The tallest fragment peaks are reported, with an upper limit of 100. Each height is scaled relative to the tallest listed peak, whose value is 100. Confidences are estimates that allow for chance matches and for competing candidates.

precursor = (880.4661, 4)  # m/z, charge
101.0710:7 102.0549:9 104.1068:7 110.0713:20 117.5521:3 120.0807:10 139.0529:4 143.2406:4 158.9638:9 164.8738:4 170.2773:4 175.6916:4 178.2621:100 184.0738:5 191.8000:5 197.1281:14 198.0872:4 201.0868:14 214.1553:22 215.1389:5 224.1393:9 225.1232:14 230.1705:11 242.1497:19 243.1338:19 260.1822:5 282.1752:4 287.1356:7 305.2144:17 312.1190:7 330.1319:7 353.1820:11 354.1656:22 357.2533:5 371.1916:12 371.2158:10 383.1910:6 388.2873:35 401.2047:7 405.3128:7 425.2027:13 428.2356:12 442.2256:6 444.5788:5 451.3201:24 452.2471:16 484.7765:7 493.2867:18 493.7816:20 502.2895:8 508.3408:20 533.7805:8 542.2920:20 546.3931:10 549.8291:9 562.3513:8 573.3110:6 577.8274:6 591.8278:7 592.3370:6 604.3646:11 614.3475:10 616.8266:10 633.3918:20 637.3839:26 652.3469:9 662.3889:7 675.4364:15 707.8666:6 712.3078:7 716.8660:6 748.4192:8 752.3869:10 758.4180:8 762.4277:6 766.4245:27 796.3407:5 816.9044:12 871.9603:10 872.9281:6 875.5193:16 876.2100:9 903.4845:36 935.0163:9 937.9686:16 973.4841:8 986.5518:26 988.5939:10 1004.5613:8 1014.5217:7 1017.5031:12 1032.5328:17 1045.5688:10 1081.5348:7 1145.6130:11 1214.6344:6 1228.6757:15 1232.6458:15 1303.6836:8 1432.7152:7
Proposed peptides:
  QLEAEK[TMTpro]LELQSALEEAEASLEHEEGK[TMTpro], 99%
Formula: C139[13C]14H250N34[15N]4O55
Theoretical neutral mass: 3517.8285 Da
Precursor error: +1.9 ppm
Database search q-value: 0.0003
Protein: Myosin-7 (Myh7, Q91Z83)
Residues: 1532-1557
Protein's organism: Mus musculus
Precursor neutral mass: 3517.835 Da
Order not fixed by the main ion series: Q1-L2, E5-K6, L7-S11, L13-E14
Peak assignments: 101.07 -> a(1) | 102.05 -> imm(E) | 110.07 -> imm(H) | 201.09 -> internal EA | 214.16 -> a(2) | 215.14 -> internal LE-CO | 224.14 -> b(2)-H2O | 225.12 -> b(2)-NH3 | 242.15 -> b(2) | 243.13 -> internal LE | 287.14 -> internal QSA | 305.21 -> tag ion | 312.12 -> internal EAE-H2O | 330.13 -> internal EAE | 353.18 -> b(3)-H2O | 354.17 -> b(3)-NH3 | 371.19 -> b(3) | 401.20 -> internal SALE | 425.20 -> b(4)-NH3 | 442.23 -> b(4) | 451.32 -> y(1) | 452.25 -> y(5)^2 | 493.29 -> b(6)-H2O^2 | 493.78 -> b(6)-NH3^2 | 502.29 -> b(6)^2 | 508.34 -> y(2) | 546.39 -> internal K[TMTpro]L | 549.83 -> b(7)-H2O^2 | 562.35 -> internal EK[TMTpro] | 573.31 -> y(7)^2 | 614.35 -> b(8)-H2O^2 | 616.83 -> y(8)^2 | 633.39 -> internal AEK[TMTpro] | 637.38 -> y(3) | 652.35 -> y(9)^2 | 675.44 -> internal EK[TMTpro]L | 707.87 -> y(10)-H2O^2 | 716.87 -> y(10)^2 | 748.42 -> y(4)-H2O | 752.39 -> y(11)^2 | 762.43 -> internal EAEK[TMTpro] | 766.42 -> y(4) | 816.90 -> y(12)^2 | 876.21 -> precursor-NH3^4 | 903.48 -> y(5) | 935.02 -> b(14)-H2O^2 | 937.97 -> y(14)^2 | 973.48 -> y(15)^2 | 986.55 -> b(6)-NH3 | 1014.52 -> y(6)-H2O | 1032.53 -> y(6) | 1145.61 -> y(7) | 1214.63 -> y(8)-H2O | 1228.68 -> b(8)-NH3 | 1232.65 -> y(8) | 1303.68 -> y(9) | 1432.72 -> y(10)

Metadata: Organism: Mus musculus. Sample conditions: material: heart. The sample was digested using trypsin. Instrument = Orbitrap Fusion Lumos; fragmentation = HCD.